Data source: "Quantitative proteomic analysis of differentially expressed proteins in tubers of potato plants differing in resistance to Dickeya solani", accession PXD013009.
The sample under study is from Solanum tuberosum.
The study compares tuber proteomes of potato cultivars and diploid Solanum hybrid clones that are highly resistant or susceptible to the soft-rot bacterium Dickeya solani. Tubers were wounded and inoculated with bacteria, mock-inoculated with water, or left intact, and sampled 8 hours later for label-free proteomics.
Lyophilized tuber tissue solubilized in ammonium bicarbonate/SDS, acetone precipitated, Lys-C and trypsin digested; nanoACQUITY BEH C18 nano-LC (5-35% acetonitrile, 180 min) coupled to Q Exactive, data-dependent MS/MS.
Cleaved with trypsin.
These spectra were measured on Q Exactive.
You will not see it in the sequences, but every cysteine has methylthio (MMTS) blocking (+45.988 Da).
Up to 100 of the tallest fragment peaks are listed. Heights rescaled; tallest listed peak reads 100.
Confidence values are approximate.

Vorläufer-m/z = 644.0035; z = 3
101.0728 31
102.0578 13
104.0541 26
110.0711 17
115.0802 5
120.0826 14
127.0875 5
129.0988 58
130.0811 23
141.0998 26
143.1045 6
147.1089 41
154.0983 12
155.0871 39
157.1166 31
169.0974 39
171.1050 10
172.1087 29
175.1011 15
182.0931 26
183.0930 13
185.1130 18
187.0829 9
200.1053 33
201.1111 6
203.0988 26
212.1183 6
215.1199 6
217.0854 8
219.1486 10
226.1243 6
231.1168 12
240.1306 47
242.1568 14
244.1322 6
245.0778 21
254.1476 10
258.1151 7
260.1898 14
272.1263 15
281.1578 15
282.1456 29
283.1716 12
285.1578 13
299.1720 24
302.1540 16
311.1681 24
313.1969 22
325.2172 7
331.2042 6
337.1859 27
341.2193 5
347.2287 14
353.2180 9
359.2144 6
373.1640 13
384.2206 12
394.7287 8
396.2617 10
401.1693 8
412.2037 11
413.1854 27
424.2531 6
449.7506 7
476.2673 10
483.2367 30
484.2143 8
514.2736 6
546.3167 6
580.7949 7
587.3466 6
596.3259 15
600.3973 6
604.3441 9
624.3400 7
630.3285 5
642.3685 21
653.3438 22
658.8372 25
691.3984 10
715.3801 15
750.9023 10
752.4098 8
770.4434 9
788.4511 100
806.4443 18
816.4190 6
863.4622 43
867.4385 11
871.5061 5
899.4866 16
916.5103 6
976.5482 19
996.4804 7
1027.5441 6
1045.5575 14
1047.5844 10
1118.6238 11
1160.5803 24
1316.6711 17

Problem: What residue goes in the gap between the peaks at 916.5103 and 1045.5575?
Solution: Between the peaks lies a gap of 129.0472, matching glutamate (E), for which the residue mass is 129.0426.

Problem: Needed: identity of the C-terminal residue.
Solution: K, that is, lysine.

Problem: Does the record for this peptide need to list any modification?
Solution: No, none to report.

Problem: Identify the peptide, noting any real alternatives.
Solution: QAVMAIGVDEQPSKESLK
Match probability: 0.99

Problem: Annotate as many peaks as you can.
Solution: 788.4511: y7 | 200.1053: b2 | 101.0728: a1 | 483.2367: b5-H2O | 172.1087: a2 | 282.1456: b3-NH3 | 413.1854: b4-NH3 | 104.0541: imm(M) | 182.0931: b2-H2O | 658.8372: y12²⁺ | 299.1720: b3 | 1160.5803: y10 | 653.3438: b7-H2O | 245.0778: internal DE | 1316.6711: y12 | 899.4866: y8-NH3 | 302.1540: internal AVM | 596.3259: b6-H2O | 272.1263: internal GVD | 281.1578: b3-H2O | 715.3801: y13²⁺ | 347.2287: y3 | 1045.5575: y9 | 231.1168: internal VM | 412.2037: b4-H2O | 867.4385: b9-H2O | 750.9023: y14²⁺ | 476.2673: y4 | 691.3984: y6 | 770.4434: y7-H2O | 752.4098: b8-H2O | 401.1693: internal GVDE | 394.7287: y7²⁺ | 449.7506: y8-H2O²⁺ | 996.4804: b10-H2O | 580.7949: y10²⁺ | 816.4190: y15²⁺ | 201.1111: b2 isotope | 916.5103: y8 | 1027.5441: y9-H2O | 514.2736: y9-H2O²⁺ | 630.3285: y11²⁺ | 341.2193: internal AIGV